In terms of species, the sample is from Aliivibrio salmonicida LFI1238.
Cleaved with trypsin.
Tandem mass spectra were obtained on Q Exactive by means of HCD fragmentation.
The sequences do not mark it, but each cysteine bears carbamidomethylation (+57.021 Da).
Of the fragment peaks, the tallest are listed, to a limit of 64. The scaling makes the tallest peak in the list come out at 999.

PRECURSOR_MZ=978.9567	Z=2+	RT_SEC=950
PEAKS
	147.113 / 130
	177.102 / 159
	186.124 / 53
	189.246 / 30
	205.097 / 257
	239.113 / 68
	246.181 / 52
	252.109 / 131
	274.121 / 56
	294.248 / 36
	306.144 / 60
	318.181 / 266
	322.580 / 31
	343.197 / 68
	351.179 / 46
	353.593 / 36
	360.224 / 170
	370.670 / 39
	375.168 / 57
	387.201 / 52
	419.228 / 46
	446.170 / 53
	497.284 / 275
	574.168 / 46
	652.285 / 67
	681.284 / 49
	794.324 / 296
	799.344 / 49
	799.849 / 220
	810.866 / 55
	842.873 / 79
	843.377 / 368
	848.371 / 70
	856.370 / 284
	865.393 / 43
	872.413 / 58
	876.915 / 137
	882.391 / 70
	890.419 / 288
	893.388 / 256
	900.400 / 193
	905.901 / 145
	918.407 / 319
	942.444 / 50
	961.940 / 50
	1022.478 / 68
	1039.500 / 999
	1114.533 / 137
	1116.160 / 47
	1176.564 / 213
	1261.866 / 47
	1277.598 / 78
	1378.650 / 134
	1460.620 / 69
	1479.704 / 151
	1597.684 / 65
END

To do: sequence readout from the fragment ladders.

Precursor at m/z 978.9567 and 2+, hence neutral mass 1955.899 Da.

y series read C-terminus first; origin at water plus a proton (19.018):
y1 147.113: +128.095 = K
y2 246.181: +99.068 = V
y3 360.224: +114.043 = N
y4 497.284: +137.060 = H
y(n) 843.377: +346.093 = a gap consistent with C(+57.02) + W
y(n) 942.444: +99.067 = V
y(n) 1039.500: +97.056 = P
y(n) 1176.564: +137.064 = H
y(n) 1277.598: +101.034 = T
y(n) 1378.650: +101.052 = T
y(n) 1479.704: +101.054 = T
Delta mass, final y ion to intact peptide (MH+): 477.20 = residues left unassigned

b fragments, read from the N-terminus, starting with one proton (1.007):
b2 205.097: +204.090 = a gap consistent with F + G
b3 318.181: +113.084 = L/I
b(n) 918.407: +600.226 = residues left unassigned
b(n) 1114.533: +196.126 = a gap consistent with P + V
b(n) 1460.620: +346.087 = residues left unassigned
b(n) 1597.684: +137.064 = H
Step from the last b ion to MH+ less water: 341.21 = residues left unassigned

Across the two ladders, b 318.181 to the complement of y 1479.704: 160.03 = C(+57.02)

What the steps support is <204.090>LCTTTHPV<346.087>HNVK; they leave the rest open. L is written for L/I.

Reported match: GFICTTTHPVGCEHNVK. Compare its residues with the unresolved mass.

Gap 204.090 -> GF (204.090)
Gap 346.087 -> GC[Carbamidomethyl]E (346.095)
The whole peptide comes to 1955.898 Da, against 1955.899 measured.

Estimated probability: 0.99
Assignments: y1 = 147.113, a2 = 177.102, b2 = 205.097, internal TH = 239.113, y2 = 246.181, internal HN = 252.109, internal IC = 274.121, b3 = 318.181, y3-NH3 = 343.197, internal HNV = 351.179, y3 = 360.224, internal ICT = 375.168, internal VGCE = 446.170, y4 = 497.284, b14++ = 799.344, y7 = 843.377, b15++ = 856.370, y15++ = 876.915, a8 = 890.419, b8-H2O = 900.400, b16++ = 905.901, b8 = 918.407, y8 = 942.444, y9-NH3 = 1022.478, y9 = 1039.500, b10 = 1114.533, y10 = 1176.564, y11 = 1277.598, y12 = 1378.650, b13 = 1460.620, y13 = 1479.704, b14 = 1597.684